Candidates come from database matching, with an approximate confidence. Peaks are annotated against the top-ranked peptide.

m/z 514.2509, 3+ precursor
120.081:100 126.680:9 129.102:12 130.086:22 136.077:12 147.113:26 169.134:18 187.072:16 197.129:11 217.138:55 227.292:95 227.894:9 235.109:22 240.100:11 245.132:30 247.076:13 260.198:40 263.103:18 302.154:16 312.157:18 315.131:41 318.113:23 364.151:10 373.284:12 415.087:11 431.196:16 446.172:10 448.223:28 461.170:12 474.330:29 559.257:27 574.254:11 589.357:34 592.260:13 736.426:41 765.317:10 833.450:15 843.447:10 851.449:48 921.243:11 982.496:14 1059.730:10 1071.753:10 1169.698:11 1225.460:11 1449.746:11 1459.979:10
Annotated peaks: 147.113: y1 +K; 260.198: y2 +L; 373.284: y3 +L; 474.330: y4 +T; 589.357: y5 +D; 736.426: y6 +F; 851.449: y7 +D; 982.496: y8 +M; 245.132: b2 +IM; 302.154: b3 +G; 431.196: b4 +E; 559.257: b5 +Q; 129.102: y1-H2O; 130.086: y1-NH3; 833.450: y7-H2O; 217.138: a2; 187.072: internal GE; 235.109: internal DF-CO; 247.076: internal MD; 263.103: internal DF; 315.131: internal GEQ; 318.113: internal MGE; 364.151: internal FDT; 446.172: internal MGEQ; 120.081: Imm-F
Assignment: IMGEQMDFDTLLK, firm, 99%
Elemental formula: C67H109N15O22S2
Calculated monoisotopic mass: 1539.7313 Da
Intensity explained: 66%
Bond coverage: 11 of 12
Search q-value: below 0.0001
Observed mass: 1539.731 Da
Residues the ladder does not order: I1-M2

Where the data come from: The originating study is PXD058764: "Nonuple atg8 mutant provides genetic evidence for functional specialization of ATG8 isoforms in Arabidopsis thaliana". The sample derives from Arabidopsis thaliana. Sample conditions: strain: Col-0; material: seedlings, 7-day-old; extract: streptavidin pull-down of biotinylated proteins, on-bead trypsin digest. Digest: trypsin. The measurements used Orbitrap Exploris 480 as the mass spectrometer and HCD for fragmentation.